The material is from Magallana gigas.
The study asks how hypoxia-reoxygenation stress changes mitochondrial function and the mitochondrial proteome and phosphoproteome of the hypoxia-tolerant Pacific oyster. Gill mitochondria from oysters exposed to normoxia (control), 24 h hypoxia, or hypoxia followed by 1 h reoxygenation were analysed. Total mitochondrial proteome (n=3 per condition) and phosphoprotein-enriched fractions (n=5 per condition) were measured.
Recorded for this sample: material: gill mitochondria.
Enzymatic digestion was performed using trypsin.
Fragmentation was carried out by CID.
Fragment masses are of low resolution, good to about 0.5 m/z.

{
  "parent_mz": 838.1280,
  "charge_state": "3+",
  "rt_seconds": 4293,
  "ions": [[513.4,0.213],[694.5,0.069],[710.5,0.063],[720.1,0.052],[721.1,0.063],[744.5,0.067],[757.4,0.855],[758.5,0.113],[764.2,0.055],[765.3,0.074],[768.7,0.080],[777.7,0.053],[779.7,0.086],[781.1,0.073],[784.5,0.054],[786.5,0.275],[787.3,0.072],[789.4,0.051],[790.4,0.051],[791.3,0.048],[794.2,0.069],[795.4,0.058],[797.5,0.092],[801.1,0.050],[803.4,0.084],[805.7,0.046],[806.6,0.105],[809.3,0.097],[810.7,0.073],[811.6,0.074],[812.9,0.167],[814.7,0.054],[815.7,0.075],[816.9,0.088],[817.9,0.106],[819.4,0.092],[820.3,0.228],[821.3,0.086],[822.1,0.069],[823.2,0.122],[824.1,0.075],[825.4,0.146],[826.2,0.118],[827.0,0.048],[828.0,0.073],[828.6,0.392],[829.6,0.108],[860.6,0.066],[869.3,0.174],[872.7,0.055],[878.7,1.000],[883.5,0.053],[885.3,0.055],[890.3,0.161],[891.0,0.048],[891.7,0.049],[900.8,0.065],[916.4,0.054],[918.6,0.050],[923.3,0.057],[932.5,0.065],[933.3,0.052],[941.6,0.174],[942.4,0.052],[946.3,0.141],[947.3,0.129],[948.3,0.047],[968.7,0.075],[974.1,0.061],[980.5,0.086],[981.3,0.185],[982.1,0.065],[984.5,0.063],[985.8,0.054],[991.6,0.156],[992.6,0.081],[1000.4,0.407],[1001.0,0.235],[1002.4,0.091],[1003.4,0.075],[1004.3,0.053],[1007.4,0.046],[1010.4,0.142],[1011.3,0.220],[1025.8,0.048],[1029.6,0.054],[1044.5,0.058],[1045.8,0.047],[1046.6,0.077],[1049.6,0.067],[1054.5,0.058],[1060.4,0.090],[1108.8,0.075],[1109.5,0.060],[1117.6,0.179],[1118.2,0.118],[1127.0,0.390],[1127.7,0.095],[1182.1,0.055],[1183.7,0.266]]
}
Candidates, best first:
1. LMPVKQEVDMSSLILAPM(ox)PGVLK (highly likely, 90%)
Modified residues: oxidation on M18
Molecular formula: C112H194N26O32S3
Theoretical neutral mass: 2511.3515 Da
Share of listed intensity explained: 36%
Backbone bonds with an ion: 6 of 22
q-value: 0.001
Measured neutral mass: 2511.362 Da
Ions assigned: 513.4 is y5, 757.4 is y7, 758.5 is y7 isotope, 786.5 is b14^2, 828.6 is y8, 829.6 is y8 isotope, 878.7 is b16^2, 941.6 is y9, 1000.4 is b18^2, 1127.0 is b21^2, 1183.7 is b22^2